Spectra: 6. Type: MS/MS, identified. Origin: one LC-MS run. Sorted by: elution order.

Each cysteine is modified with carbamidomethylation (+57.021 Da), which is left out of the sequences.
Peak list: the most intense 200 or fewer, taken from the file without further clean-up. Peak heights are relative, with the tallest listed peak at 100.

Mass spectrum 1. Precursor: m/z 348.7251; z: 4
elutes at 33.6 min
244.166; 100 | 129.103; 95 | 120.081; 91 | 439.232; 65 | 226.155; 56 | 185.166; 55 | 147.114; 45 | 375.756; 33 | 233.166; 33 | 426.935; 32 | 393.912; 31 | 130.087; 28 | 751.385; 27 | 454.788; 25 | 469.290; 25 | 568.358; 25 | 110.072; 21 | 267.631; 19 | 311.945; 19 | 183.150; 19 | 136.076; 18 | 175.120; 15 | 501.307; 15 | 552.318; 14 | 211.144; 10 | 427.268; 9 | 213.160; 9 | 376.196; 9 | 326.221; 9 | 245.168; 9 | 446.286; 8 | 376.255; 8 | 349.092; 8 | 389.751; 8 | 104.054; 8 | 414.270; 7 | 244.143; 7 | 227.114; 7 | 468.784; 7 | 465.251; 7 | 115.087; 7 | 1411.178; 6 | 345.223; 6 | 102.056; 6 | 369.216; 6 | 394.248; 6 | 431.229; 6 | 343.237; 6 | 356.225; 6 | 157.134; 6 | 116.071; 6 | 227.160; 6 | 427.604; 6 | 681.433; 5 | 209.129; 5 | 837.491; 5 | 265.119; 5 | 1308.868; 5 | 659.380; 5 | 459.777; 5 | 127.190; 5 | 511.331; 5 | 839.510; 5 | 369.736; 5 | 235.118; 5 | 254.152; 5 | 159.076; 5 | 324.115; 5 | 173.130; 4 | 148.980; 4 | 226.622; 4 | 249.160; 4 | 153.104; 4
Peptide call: LVSRPKPLSAVPK, high
Modified residues: none; Order not fixed by the main ion series: S3-K6
Labelled peaks: y1-H2O at 129.103, y1-NH3 at 130.087, y1 at 147.114, a2 at 185.166, b2 at 213.160, y2-H2O at 226.155, y2-H2O iso1 at 227.160, y2 at 244.166, y2 iso1 at 245.168, y3 at 343.237, y7 2+ at 356.225, int(PLSA) at 369.216, b7 2+ at 389.751, y11 3+ at 393.912, y11 3+ iso1 at 394.248, y4 at 414.270, y12 3+ at 426.935, y12 3+ iso1 at 427.268, y12 3+ iso2 at 427.604, b8 2+ at 446.286, int(SRPK) at 469.290, y5 at 501.307, b6 at 681.433

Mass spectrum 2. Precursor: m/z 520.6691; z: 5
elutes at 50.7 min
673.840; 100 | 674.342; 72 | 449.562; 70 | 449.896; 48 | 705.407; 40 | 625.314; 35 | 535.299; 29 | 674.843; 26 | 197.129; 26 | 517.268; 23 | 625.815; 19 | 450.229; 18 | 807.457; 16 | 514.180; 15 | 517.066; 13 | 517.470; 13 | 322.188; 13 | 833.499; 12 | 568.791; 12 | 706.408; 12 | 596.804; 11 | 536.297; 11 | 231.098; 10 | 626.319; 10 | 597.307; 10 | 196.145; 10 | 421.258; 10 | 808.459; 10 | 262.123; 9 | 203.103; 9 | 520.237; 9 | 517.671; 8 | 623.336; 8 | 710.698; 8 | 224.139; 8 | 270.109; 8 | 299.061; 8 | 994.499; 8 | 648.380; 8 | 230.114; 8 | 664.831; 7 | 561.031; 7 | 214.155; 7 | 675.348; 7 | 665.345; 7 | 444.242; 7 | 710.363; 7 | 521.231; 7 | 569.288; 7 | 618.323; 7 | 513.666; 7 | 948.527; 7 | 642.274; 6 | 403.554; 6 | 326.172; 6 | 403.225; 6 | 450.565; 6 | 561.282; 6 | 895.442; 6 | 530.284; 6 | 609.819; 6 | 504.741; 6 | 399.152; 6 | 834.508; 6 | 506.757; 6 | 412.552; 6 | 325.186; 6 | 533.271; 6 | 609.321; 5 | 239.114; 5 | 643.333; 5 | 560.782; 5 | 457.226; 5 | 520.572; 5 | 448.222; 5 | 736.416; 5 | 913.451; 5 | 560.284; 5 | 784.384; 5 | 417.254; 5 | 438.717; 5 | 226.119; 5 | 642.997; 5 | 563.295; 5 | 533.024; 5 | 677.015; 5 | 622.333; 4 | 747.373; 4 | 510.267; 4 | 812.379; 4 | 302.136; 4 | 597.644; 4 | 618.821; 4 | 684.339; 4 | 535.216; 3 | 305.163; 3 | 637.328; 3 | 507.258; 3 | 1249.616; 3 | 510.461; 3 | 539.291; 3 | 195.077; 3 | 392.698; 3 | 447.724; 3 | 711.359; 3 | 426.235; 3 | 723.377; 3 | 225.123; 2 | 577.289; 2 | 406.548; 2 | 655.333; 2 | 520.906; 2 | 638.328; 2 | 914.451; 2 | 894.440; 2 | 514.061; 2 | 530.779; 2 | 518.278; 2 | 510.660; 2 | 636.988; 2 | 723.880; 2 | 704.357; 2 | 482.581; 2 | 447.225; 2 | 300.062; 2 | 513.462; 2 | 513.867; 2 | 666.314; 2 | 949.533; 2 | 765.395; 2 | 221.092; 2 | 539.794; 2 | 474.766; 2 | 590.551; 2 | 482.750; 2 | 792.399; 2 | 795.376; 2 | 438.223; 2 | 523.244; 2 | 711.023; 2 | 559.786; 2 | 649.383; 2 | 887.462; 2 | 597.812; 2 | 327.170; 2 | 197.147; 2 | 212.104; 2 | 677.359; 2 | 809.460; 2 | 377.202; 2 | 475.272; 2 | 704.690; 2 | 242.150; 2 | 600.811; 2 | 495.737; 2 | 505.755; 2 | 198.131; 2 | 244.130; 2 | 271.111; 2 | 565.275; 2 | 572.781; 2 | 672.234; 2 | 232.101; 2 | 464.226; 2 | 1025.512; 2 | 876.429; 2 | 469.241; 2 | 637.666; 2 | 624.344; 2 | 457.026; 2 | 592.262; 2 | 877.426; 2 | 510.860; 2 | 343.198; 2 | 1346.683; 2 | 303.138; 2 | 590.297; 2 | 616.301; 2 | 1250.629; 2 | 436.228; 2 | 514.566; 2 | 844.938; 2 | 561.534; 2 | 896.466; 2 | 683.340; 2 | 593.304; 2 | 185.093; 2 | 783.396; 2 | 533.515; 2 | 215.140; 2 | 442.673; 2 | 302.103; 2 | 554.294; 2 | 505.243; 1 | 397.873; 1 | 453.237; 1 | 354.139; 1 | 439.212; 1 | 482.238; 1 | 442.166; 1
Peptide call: QLTQTTHTDKVPGDEDKGINVFR, high
Modified residues: none; Order not fixed by the main ion series: Q1-L2, H7-T8, D9-K10, F22-R23
Labelled peaks: int(TT-H2O) at 185.093, int(VP) at 197.129, int(VP) iso1 at 198.131, int(TT) at 203.103, int(TQ-H2O) at 212.104, a2 at 214.155, int(LT) at 215.140, b2-H2O at 224.139, b2-NH3 at 225.123, int(TQ) at 230.114, int(TH) at 239.114, b2 at 242.150, int(DK) at 244.130, int(PGD) at 270.109, int(PGD) iso1 at 271.111, y2-NH3 at 305.163, y2 at 322.188, b3-H2O at 325.186, b3-NH3 at 326.172, b3 at 343.198, int(HTD) at 354.139, int(PGDE) at 399.152, y7 2+ at 417.254, y3 at 421.258, int(LTQT) at 444.242, b8-H2O 2+ at 447.225, b8-NH3 2+ at 447.724, y12 3+ at 449.562, y12 3+ iso1 at 449.896, y12 3+ iso2 at 450.229, y12 3+ iso3 at 450.565, y8 2+ at 474.766, y8 2+ iso1 at 475.272, int(HTDK) at 482.238, y13 3+ at 482.581, b9-H2O 2+ at 504.741, b9-H2O 2+ iso1 at 505.243, int(PGDED) at 514.180, parent-H2O 5+ at 517.066, parent-NH3 5+ at 517.268, parent-NH3 5+ iso1 at 517.470, parent-NH3 5+ iso2 at 517.671, y4-NH3 at 518.278, y9-H2O 2+ at 530.284, y9-NH3 2+ at 530.779, y4 at 535.299, y4 iso1 at 536.297, y9 2+ at 539.291, y9 2+ iso1 at 539.794, b5-H2O at 554.294, b10-H2O 2+ at 568.791, b10-H2O 2+ iso1 at 569.288, y10 2+ at 596.804, y10 2+ iso1 at 597.307, y10 2+ iso2 at 597.812, y11-H2O 2+ at 616.301, b11-H2O 2+ at 618.323, b11-H2O 2+ iso1 at 618.821, y11 2+ at 625.314, y11 2+ iso1 at 625.815, y11 2+ iso2 at 626.319, int(PGDEDK) at 642.274, y17 3+ at 642.997, y17 3+ iso1 at 643.333, y5 at 648.380, y5 iso1 at 649.383, b6-H2O at 655.333, y12-H2O 2+ at 664.831, y12 2+ at 673.840, y12 2+ iso1 at 674.342, y12 2+ iso2 at 674.843, y12 2+ iso3 at 675.348, b13 2+ at 704.357, y6 at 705.407, y6 iso1 at 706.408, y19 3+ at 710.363, y19 3+ iso1 at 710.698, y13 2+ at 723.377, y13 2+ iso1 at 723.880, b7-H2O at 792.399, y7 at 833.499, y7 iso1 at 834.508, y15 2+ at 844.938, b8-NH3 at 894.440, y8 at 948.527, y8 iso1 at 949.533, y11 at 1249.616, y11 iso1 at 1250.629, y12 at 1346.683

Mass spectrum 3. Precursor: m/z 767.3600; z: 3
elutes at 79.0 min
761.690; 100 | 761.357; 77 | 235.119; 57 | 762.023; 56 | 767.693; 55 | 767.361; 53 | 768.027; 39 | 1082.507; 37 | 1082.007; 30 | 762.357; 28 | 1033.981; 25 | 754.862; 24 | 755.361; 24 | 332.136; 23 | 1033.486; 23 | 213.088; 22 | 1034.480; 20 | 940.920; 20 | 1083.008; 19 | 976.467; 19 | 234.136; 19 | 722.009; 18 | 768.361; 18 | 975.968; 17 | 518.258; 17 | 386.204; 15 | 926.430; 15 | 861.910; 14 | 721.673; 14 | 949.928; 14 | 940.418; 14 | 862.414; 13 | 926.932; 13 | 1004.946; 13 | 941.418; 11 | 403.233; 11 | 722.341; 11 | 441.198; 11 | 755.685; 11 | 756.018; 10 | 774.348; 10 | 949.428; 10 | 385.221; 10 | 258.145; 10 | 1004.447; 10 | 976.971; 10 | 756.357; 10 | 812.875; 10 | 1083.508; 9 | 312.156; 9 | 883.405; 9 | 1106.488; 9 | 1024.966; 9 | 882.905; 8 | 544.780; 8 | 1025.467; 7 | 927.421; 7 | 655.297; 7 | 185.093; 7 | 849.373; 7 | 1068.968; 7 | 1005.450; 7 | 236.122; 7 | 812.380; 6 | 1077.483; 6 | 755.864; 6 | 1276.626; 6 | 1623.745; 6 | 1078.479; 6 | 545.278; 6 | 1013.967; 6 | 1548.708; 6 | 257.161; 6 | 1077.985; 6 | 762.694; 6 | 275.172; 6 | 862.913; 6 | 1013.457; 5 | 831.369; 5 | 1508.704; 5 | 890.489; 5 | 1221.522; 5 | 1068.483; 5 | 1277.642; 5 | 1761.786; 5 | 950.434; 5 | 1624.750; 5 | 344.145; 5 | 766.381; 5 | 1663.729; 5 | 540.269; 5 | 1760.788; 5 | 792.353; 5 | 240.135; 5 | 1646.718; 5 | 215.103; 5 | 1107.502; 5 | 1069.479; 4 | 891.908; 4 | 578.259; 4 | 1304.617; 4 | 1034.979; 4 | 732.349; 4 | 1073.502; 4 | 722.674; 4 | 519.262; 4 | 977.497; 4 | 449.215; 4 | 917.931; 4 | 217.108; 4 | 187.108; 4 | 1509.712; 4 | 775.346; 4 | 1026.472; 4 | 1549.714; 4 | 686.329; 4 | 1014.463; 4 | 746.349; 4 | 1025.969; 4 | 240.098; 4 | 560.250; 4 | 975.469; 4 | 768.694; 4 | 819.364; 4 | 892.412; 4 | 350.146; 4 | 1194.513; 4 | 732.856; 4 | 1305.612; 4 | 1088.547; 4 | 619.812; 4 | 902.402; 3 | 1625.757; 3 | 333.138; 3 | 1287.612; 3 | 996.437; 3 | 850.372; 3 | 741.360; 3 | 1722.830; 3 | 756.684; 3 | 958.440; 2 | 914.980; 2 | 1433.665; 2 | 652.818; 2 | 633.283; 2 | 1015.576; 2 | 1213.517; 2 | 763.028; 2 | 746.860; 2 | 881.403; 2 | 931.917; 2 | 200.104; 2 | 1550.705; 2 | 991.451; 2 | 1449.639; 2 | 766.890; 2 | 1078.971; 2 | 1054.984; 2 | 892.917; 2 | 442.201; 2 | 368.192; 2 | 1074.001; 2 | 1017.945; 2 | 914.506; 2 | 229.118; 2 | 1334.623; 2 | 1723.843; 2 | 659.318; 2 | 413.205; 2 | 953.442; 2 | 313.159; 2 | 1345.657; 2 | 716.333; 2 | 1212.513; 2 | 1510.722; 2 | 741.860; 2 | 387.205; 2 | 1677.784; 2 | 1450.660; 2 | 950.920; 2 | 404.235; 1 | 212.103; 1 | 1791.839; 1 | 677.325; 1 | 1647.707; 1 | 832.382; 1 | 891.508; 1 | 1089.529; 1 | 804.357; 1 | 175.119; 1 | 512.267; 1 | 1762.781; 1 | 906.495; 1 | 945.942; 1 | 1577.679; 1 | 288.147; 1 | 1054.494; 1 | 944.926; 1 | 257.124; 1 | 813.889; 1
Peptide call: HPDVEVDGFSELRWDDQQK, high
Modified residues: none; Order not fixed by the main ion series: S10-E11
Labelled peaks: int(PD-CO) at 185.093, int(DV-CO) at 187.108, int(PD) at 213.088, int(DV) at 215.103, b2-H2O at 217.108, int(VE) at 229.118, b2 at 235.119, b2 iso1 at 236.122, int(QQ) at 257.124, y2-H2O at 257.161, y2-NH3 at 258.145, y2 at 275.172, int(PDV) at 312.156, int(PDV) iso1 at 313.159, b3-H2O at 332.136, b3-H2O iso1 at 333.138, int(DVE) at 344.145, b3 at 350.146, y3-H2O at 385.221, y3-NH3 at 386.204, y3-NH3 iso1 at 387.205, y3 at 403.233, y3 iso1 at 404.235, int(PDVE) at 441.198, int(PDVE) iso1 at 442.201, b4 at 449.215, y4 at 518.258, y4 iso1 at 519.262, int(PDVEV) at 540.269, y8 2+ at 544.780, y8 2+ iso1 at 545.278, b5-H2O at 560.250, b5 at 578.259, y5 at 633.283, y10 2+ at 652.818, int(PDVEVD) at 655.297, b6-H2O at 659.318, b6 at 677.325, y18 3+ at 721.673, y18 3+ iso1 at 722.009, y18 3+ iso2 at 722.341, y18 3+ iso3 at 722.674, b13-H2O 2+ at 732.349, b13-H2O 2+ iso1 at 732.856, b13 2+ at 741.360, b13 2+ iso1 at 741.860, y12-NH3 2+ at 746.349, y12 2+ at 754.862, y12 2+ iso1 at 755.361, y12 2+ iso2 at 755.864, parent-H2O 3+ at 761.357, parent-H2O 3+ iso1 at 761.690, parent-H2O 3+ iso2 at 762.023, parent-H2O 3+ iso3 at 762.357, parent 3+ at 767.361, parent 3+ iso1 at 767.693, parent 3+ iso2 at 768.027, parent 3+ iso3 at 768.361, b7-H2O at 774.348, b7-H2O iso1 at 775.346, b7 at 792.353, y13 2+ at 812.380, y13 2+ iso1 at 812.875, y6 at 819.364, b8-H2O at 831.369, b8 at 849.373, b8 iso1 at 850.372, y14 2+ at 861.910, y14 2+ iso1 at 862.414, y14 2+ iso2 at 862.913, b15-H2O 2+ at 882.905, b15-H2O 2+ iso1 at 883.405, b15 2+ at 891.908, b15 2+ iso1 at 892.412, b15 2+ iso2 at 892.917, y15-NH3 2+ at 917.931, y15 2+ at 926.430, y15 2+ iso1 at 926.932, b16-H2O 2+ at 940.418, b16-NH3 2+ at 940.920, b16-NH3 2+ iso1 at 941.418, b16 2+ at 949.428, b16 2+ iso1 at 949.928, b16 2+ iso2 at 950.434, y7-NH3 at 958.440, y7 at 975.469, y16 2+ at 975.968, y16 2+ iso1 at 976.467, y16 2+ iso2 at 976.971, b9 at 996.437, b17-H2O 2+ at 1004.447, b17-H2O 2+ iso1 at 1004.946, b17-H2O 2+ iso2 at 1005.450, b17 2+ at 1013.457, b17 2+ iso1 at 1013.967, b17 2+ iso2 at 1014.463, y17-NH3 2+ at 1024.966, y17-NH3 2+ iso1 at 1025.467, y17-NH3 2+ iso2 at 1025.969, y17-NH3 2+ iso3 at 1026.472, y17 2+ at 1033.486, y17 2+ iso1 at 1033.981, y17 2+ iso2 at 1034.480, y17 2+ iso3 at 1034.979, b18-H2O 2+ at 1068.483, b18-NH3 2+ at 1068.968, y18-NH3 2+ at 1073.502, y18-NH3 2+ iso1 at 1074.001, b18 2+ at 1077.483, b18 2+ iso1 at 1077.985, b18 2+ iso2 at 1078.479, y18 2+ at 1082.007, y18 2+ iso1 at 1082.507, y18 2+ iso2 at 1083.008, y18 2+ iso3 at 1083.508, y8 at 1088.547, b11-H2O at 1194.513, b11 at 1212.513, b11 iso1 at 1213.517, y10-NH3 at 1287.612, y10 at 1304.617, y10 iso1 at 1305.612, y12 at 1508.704, y12 iso1 at 1509.712, y12 iso2 at 1510.722, y13 at 1623.745, y13 iso1 at 1624.750, y13 iso2 at 1625.757, y14 at 1722.830, y14 iso1 at 1723.843

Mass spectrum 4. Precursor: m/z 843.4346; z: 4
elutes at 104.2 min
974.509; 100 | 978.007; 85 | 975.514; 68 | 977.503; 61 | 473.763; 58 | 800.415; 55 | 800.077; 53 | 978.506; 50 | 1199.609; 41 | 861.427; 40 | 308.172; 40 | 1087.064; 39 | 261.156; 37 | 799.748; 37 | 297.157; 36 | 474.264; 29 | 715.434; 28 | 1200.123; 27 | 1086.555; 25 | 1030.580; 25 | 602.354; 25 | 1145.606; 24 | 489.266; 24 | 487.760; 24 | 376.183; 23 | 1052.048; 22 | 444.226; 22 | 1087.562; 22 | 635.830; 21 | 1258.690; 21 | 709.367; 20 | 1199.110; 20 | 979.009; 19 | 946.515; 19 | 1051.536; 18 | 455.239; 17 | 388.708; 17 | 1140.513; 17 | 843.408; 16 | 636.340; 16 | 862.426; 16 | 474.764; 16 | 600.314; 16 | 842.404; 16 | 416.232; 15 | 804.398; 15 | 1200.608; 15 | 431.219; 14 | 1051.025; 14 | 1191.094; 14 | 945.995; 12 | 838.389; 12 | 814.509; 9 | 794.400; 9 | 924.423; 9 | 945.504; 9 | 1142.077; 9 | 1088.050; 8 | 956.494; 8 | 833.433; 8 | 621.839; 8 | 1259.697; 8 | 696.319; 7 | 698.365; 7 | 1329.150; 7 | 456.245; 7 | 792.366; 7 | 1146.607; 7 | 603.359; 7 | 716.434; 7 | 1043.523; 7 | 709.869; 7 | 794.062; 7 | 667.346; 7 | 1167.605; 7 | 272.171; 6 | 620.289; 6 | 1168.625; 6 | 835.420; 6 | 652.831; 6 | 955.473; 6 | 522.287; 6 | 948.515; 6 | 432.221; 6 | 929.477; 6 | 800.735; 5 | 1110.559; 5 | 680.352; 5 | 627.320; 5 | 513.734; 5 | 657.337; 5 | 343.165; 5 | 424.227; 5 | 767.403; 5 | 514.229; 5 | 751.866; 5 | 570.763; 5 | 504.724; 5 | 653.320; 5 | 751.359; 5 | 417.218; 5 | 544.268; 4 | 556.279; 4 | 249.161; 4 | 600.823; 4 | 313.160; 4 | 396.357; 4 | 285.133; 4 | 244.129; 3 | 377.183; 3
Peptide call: VAHFKDYIPQAFPGGHSM[+15.9949]ILDSEVLLIDNK, high
Modified residues: oxidation on M18; Order not fixed by the main ion series: V1-H3, K5-D6, P13-I19, S22-E23, N29-K30
Labelled peaks: y2-NH3 at 244.129, y2 at 261.156, int(HF) at 285.133, int(PQA) at 297.157, b3 at 308.172, y3 at 376.183, y3 iso1 at 377.183, b11 3+ at 424.227, b7 2+ at 431.219, int(PQAF) at 444.226, b4 at 455.239, int(LIDN) at 456.245, b8 2+ at 487.760, y4 at 489.266, b10 2+ at 600.314, y5 at 602.354, y5 iso1 at 603.359, b11-NH3 2+ at 627.320, b11 2+ at 635.830, b6-H2O at 680.352, b6 at 698.365, b12 2+ at 709.367, b12 2+ iso1 at 709.869, y6 at 715.434, y6 iso1 at 716.434, y21 3+ at 767.403, y22 3+ at 799.748, y22 3+ iso1 at 800.077, y22 3+ iso2 at 800.415, y7 at 814.509, a7 at 833.433, b7 at 861.427, b7 iso1 at 862.426, y18-CH4SO 2+ at 945.504, a8 at 946.515, b8-H2O at 956.494, b8 at 974.509, b8 iso1 at 975.514, y18 2+ at 977.503, y18 2+ iso1 at 978.007, y18 2+ iso2 at 978.506, y18 2+ iso3 at 979.009, y9 at 1030.580, y19 2+ at 1051.025, y19 2+ iso1 at 1051.536, y20 2+ at 1086.555, y20 2+ iso1 at 1087.064, y20 2+ iso2 at 1087.562, y21-NH3 2+ at 1142.077, y10 at 1145.606, y10 iso1 at 1146.607, y22 2+ at 1199.110, b10 at 1199.609, b10 iso1 at 1200.608, y11 at 1258.690, y11 iso1 at 1259.697

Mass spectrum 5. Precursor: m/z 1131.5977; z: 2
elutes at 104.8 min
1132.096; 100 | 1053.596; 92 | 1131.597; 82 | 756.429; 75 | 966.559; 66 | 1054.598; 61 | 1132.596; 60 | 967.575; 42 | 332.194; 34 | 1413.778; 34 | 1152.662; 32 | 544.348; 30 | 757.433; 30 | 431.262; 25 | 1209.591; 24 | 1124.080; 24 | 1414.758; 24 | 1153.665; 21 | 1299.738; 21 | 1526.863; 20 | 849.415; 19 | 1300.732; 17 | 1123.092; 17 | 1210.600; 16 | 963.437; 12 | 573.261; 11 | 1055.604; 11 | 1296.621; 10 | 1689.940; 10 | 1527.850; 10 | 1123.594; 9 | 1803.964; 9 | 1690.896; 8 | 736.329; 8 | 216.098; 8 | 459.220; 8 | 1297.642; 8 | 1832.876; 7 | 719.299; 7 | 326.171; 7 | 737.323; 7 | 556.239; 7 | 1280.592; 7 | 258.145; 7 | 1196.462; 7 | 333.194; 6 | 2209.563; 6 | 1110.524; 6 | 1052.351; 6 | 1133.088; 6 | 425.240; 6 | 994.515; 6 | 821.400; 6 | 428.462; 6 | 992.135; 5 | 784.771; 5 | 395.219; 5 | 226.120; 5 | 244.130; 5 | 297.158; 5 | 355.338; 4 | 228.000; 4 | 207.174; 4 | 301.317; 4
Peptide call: NTDKNYLNFVSPLPDIVGQK, high
Modified residues: none; Order not fixed by the main ion series: N1-T2, D3-K4, P12-L13, P14-D15, Q19-K20
Labelled peaks: b2 at 216.098, int(DK) at 244.130, y2-NH3 at 258.145, int(LPD) at 326.171, y3 at 332.194, y3 iso1 at 333.194, int(PDIV) at 425.240, y4 at 431.262, b4 at 459.220, y5 at 544.348, b5-NH3 at 556.239, b5 at 573.261, b6-NH3 at 719.299, b6 at 736.329, y7 at 756.429, y7 iso1 at 757.433, b7 at 849.415, y9 at 966.559, b18 2+ at 994.515, y10 at 1053.596, y10 iso1 at 1054.598, y10 iso2 at 1055.604, b9 at 1110.524, parent-NH3 2+ at 1123.092, parent-NH3 2+ iso1 at 1123.594, parent 2+ at 1131.597, parent 2+ iso1 at 1132.096, parent 2+ iso2 at 1132.596, parent 2+ iso3 at 1133.088, y11 at 1152.662, y11 iso1 at 1153.665, b10 at 1209.591, b10 iso1 at 1210.600, b11 at 1296.621, y12 at 1299.738, y12 iso1 at 1300.732, y13 at 1413.778, y14 at 1526.863, y15 at 1689.940, y16 at 1803.964

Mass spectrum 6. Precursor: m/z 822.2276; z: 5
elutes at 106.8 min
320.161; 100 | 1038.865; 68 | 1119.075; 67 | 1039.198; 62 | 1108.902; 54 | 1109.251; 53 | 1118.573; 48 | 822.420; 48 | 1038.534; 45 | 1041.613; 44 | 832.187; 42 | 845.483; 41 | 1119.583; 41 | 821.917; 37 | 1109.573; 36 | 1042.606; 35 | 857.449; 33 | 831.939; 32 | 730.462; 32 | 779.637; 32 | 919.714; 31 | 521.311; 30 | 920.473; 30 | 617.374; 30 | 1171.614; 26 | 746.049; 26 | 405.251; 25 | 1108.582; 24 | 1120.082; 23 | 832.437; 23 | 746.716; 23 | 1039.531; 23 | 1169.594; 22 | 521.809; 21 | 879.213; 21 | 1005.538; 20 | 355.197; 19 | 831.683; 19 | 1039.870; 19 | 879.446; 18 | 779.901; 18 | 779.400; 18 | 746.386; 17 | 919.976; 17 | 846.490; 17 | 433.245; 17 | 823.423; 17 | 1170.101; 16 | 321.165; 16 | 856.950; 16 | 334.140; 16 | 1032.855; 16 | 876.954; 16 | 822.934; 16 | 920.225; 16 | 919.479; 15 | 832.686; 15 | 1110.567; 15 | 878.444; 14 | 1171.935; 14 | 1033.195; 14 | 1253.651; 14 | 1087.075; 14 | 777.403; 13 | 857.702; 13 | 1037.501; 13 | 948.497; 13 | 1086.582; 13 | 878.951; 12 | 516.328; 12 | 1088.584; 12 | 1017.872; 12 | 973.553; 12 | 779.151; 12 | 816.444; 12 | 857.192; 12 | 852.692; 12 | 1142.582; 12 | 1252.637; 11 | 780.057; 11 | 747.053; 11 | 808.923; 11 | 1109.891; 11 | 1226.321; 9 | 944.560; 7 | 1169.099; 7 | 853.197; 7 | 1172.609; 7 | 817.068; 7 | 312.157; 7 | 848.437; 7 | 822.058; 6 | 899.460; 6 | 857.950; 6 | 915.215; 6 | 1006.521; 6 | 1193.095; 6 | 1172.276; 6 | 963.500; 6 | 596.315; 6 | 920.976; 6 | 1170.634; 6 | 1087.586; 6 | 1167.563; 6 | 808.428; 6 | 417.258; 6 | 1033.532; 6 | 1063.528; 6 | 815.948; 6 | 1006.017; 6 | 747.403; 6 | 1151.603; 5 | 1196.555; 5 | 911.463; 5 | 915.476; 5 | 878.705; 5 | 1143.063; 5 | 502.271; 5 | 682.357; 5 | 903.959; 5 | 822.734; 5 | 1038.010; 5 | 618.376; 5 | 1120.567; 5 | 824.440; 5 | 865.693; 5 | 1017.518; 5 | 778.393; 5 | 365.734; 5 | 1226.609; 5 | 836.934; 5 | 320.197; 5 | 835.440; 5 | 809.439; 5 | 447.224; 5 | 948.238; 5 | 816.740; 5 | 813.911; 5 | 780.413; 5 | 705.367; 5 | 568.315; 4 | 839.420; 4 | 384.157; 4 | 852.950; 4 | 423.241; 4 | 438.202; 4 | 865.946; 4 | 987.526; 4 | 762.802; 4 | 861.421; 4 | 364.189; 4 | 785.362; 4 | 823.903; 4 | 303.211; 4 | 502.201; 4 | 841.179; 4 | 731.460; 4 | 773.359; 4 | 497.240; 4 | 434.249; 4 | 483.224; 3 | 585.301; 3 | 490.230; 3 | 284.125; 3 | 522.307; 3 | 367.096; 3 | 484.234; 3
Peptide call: YGVIYSTPLPEKFFQTPEGLSHGIQM[+15.9949]EPVDLTVNKR, high
Modified residues: oxidation on M26; Order not fixed by the main ion series: Y1-V3, S6-T7, P8-L9, P10-Q15, P17-E18, G19-L20, G23-M26, K35-R36
Labelled peaks: int(PEG) at 284.125, y2 at 303.211, int(PVD) at 312.157, b3 at 320.161, b3 iso1 at 321.165, int(PEK) at 355.197, int(IYS) at 364.189, y6 2+ at 365.734, a4 at 405.251, y3 at 417.258, y7 2+ at 423.241, b4 at 433.245, b4 iso1 at 434.249, int(QM[+15.9949]EP) at 502.201, int(PEKF) at 502.271, y4 at 516.328, y9 2+ at 521.311, y9 2+ iso1 at 521.809, y9 2+ iso2 at 522.307, a5 at 568.315, b5 at 596.315, y5 at 617.374, y5 iso1 at 618.376, y6 at 730.462, y6 iso1 at 731.460, y20 3+ at 746.049, y20 3+ iso1 at 746.386, y20 3+ iso2 at 746.716, y20 3+ iso3 at 747.053, y14 2+ at 808.428, y14 2+ iso1 at 808.923, y7 at 845.483, y7 iso1 at 846.490, y15 2+ at 876.954, y16-H2O 2+ at 911.463, y16 2+ at 920.473, y16 2+ iso1 at 920.976, y8 at 944.560, y18 2+ at 1005.538, y27 3+ at 1038.534, y27 3+ iso1 at 1038.865, y27 3+ iso2 at 1039.198, y27 3+ iso3 at 1039.531, y9 at 1041.613, y20-CH4SO 2+ at 1086.582, y20-CH4SO 2+ iso1 at 1087.075, y20-CH4SO 2+ iso2 at 1087.586, y29 3+ at 1108.582, y20 2+ at 1118.573, y20 2+ iso1 at 1119.075, y20 2+ iso2 at 1119.583, y20 2+ iso3 at 1120.082, y21 2+ at 1169.099, b21-NH3 2+ at 1169.594, b21-NH3 2+ iso1 at 1170.101, y10 at 1170.634

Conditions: Origin (species): Homo sapiens. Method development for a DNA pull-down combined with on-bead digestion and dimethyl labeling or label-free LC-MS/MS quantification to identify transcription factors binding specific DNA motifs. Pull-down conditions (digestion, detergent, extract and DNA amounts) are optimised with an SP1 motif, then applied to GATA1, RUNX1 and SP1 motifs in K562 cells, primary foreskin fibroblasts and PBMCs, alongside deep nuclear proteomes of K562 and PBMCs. Protease for the digest: trypsin. Frag. method: HCD.